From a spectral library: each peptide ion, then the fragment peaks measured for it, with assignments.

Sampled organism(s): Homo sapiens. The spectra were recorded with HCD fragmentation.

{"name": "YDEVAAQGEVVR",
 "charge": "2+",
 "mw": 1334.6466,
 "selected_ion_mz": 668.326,
 "masses": [119.049, 120.081, 129.102, 136.075, 158.092, 162.091, 171.112, 175.118, 183.112, 185.055, 197.126, 200.102, 201.122, 207.112, 211.106, 217.081, 227.065, 229.116, 233.091, 235.106, 242.148, 245.076, 251.101, 254.148, 257.159, 261.085, 262.069, 271.138, 274.186, 279.096, 282.143, 284.122, 286.138, 298.102, 298.138, 300.154, 316.111, 326.133, 333.140, 344.144, 350.132, 353.179, 359.025, 362.132, 363.116, 373.254, 380.142, 390.127, 397.169, 408.138, 415.181, 434.150, 443.190, 461.203, 462.188, 479.168, 479.211, 486.213, 502.295, 507.207, 533.219, 538.272, 542.292, 556.269, 559.317, 604.260, 670.351, 687.375, 723.375, 741.387, 758.411, 812.419, 829.448, 928.516, 1039.560, 1040.546, 1057.559, 1172.589],
 "heights": [3, 2, 2, 39, 2, 2, 2, 16, 9, 2, 1, 2, 8, 8, 2, 4, 1, 6, 25, 2, 2, 24, 28, 2, 3, 3, 1, 1, 6, 67, 5, 3, 3, 1, 2, 2, 1, 4, 1, 16, 5, 2, 2, 2, 2, 14, 6, 5, 4, 41, 5, 3, 2, 5, 3, 2, 3, 2, 4, 6, 4, 2, 2, 2, 43, 2, 11, 30, 3, 2, 67, 5, 100, 24, 3, 2, 11, 4],
 "assignment": ["", "", "", "Imm-Y", "y1-NH3", "", "internal VA", "y1", "", "", "", "internal AQ", "internal EV-CO", "", "internal EV-H2O", "internal DE-CO", "internal DE-H2O", "internal EV", "", "", "internal VAA", "internal DE", "a2", "", "y2-NH3", "b2-H2O", "", "internal AAQ", "y2", "b2", "internal EVA-H2O", "", "internal GEV", "", "", "internal EVA", "", "internal DEV-H2O", "", "internal DEV", "", "", "", "", "", "y3", "a3", "b3-H2O", "", "b3", "internal DEVA", "", "", "", "", "", "a4", "", "y4", "b4", "", "", "y5-NH3", "", "y5", "", "y6-NH3", "y6", "", "y7-NH3", "y7", "y8-NH3", "y8", "y9", "", "", "y10", "y11"]}
Posterior probability: 99%

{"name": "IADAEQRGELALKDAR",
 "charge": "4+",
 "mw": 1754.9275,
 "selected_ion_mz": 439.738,
 "masses": [101.071, 102.055, 105.066, 106.032, 110.071, 115.086, 120.080, 124.086, 127.086, 129.065, 129.102, 130.065, 130.086, 132.081, 136.075, 141.065, 143.117, 147.112, 157.133, 158.093, 159.075, 159.091, 169.096, 170.059, 173.128, 175.118, 181.059, 185.128, 187.071, 187.106, 187.143, 197.128, 199.070, 201.086, 201.123, 216.097, 226.117, 236.628, 240.132, 246.155, 258.107, 258.145, 268.662, 276.154, 281.123, 298.175, 301.682, 303.211, 318.197, 328.112, 337.201, 361.181, 370.216, 393.742, 394.203, 423.232, 433.217, 451.229, 467.256, 471.228, 474.217, 486.268, 489.276, 524.608, 536.320, 548.615, 550.299, 564.312, 571.234, 584.384, 589.242, 600.268, 602.361, 606.318, 608.834, 620.337, 628.854, 663.379, 671.307, 673.398, 684.863, 693.374, 728.892, 729.395, 746.422, 756.388, 775.325, 784.384, 786.330, 786.414, 786.907, 855.418, 857.367, 899.422, 942.460, 970.454, 1013.486, 1041.488, 1211.622, 1212.629],
 "heights": [5, 10, 3, 5, 15, 5, 20, 5, 9, 5, 64, 28, 11, 6, 19, 21, 8, 12, 27, 4, 21, 36, 4, 5, 17, 25, 3, 12, 21, 4, 3, 4, 5, 3, 8, 5, 6, 5, 5, 100, 3, 10, 7, 9, 7, 5, 5, 3, 4, 3, 3, 19, 4, 3, 4, 5, 3, 15, 4, 3, 4, 9, 20, 7, 4, 4, 6, 15, 4, 3, 13, 3, 17, 4, 6, 4, 12, 7, 8, 15, 3, 10, 17, 17, 4, 3, 4, 4, 7, 4, 14, 3, 12, 5, 4, 10, 3, 6, 3, 4],
 "assignment": ["Imm-Q", "Imm-E", "", "", "", "", "", "", "", "", "", "", "", "", "", "", "", "", "a2", "y1-NH3", "", "", "", "", "", "y1", "", "b2", "", "", "", "", "", "", "", "", "", "y4-NH3²⁺", "", "y2", "internal ADA", "", "", "", "", "", "y5²⁺", "", "", "", "y6²⁺", "y3", "", "y7²⁺", "", "", "", "", "", "internal EQRG", "", "y13³⁺", "y4", "y14³⁺", "", "", "", "", "", "", "", "", "y5", "", "", "y11-NH3²⁺", "y11²⁺", "", "", "y6", "y12-NH3²⁺", "y12²⁺", "y13²⁺", "y13²⁺+i", "", "", "", "b7", "", "y14²⁺", "", "", "", "", "a9", "b9", "", "", "", ""]}
Posterior probability: 99%

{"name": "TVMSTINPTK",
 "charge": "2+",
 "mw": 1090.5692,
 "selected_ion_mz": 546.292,
 "masses": [84.045, 84.081, 86.097, 87.056, 101.071, 102.055, 104.053, 110.072, 120.081, 128.107, 129.066, 129.102, 130.086, 133.061, 136.075, 141.066, 142.122, 147.076, 147.113, 155.118, 159.076, 169.061, 173.128, 175.119, 183.113, 183.149, 186.087, 187.144, 197.128, 199.107, 199.181, 201.123, 213.086, 215.139, 219.080, 227.175, 228.135, 248.158, 249.159, 270.144, 286.140, 300.153, 302.115, 303.172, 310.211, 320.128, 327.202, 329.183, 345.213, 359.715, 374.214, 386.215, 441.245, 442.229, 459.257, 466.253, 483.229, 499.250, 500.256, 524.247, 537.288, 572.339, 617.333, 652.315, 670.365, 673.388, 693.283, 742.402, 757.394, 760.419, 765.399, 817.447, 822.329, 873.441, 878.478, 879.463, 891.461, 904.456, 905.465, 935.408, 979.520],
 "heights": [4, 4, 47, 1, 8, 3, 12, 3, 14, 4, 3, 12, 3, 2, 6, 1, 1, 2, 5, 1, 2, 7, 100, 6, 2, 1, 16, 10, 7, 2, 4, 38, 2, 12, 1, 2, 1, 2, 3, 3, 1, 1, 1, 5, 8, 1, 3, 1, 19, 3, 1, 7, 1, 4, 9, 7, 2, 3, 4, 1, 12, 3, 1, 15, 4, 6, 1, 1, 8, 21, 14, 4, 2, 3, 9, 2, 39, 7, 8, 2, 3],
 "assignment": ["", "Imm-K-NH3", "Imm-L/I", "Imm-N", "", "", "Imm-M", "", "", "", "", "y1-H2O", "y1-NH3", "", "", "", "", "", "y1", "", "", "", "a2", "", "b2-H2O", "", "", "internal TI-CO", "internal TI-H2O", "internal PT", "", "b2", "", "internal TI", "internal MS", "", "internal IN", "y2", "", "", "", "", "internal MST-H2O", "", "", "internal MST", "y3-H2O", "internal TIN", "y3", "", "", "", "y4-H2O", "y4-NH3", "y4", "", "", "", "", "", "precursor-H2O²⁺", "y5", "", "", "", "y6", "", "y7-H2O", "", "y7", "", "", "", "y8-H2O", "", "", "y8", "", "", "", ""]}
Posterior probability: 99%